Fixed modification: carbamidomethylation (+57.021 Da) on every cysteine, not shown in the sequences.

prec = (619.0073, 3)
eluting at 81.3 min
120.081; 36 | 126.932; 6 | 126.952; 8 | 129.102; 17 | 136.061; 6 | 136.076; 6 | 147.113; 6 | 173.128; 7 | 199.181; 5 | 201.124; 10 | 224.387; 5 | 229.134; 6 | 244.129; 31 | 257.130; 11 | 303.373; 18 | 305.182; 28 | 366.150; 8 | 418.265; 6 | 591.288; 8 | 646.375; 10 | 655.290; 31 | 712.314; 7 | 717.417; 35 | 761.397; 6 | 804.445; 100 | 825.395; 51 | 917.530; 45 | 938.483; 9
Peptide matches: {"FAM[Oxidation]FAAIGIISADLLTGK": "99%"}
Mods: oxidation on M3
Molecular formula: C86H139N19O24S
Error: +2.1 ppm
Explained intensity: 76%
Bond coverage: 10 of 17
Precursor neutral mass: 1854.000 Da
Peak identities:
ion	m/z
y_1	147.113
y_3	305.182
y_4	418.265
y_6	646.375
y_7	717.417
y_8	804.445
y_9	917.530
b_3	366.150
b_6	655.290
b_8	825.395
b_9	938.483
y_1-H2O	129.102
y_4-NH3²⁺	201.124
b_8-CH4SO	761.397
imm F	120.081

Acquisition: Peptides were generated by digestion with trypsin. Fragmentation by HCD.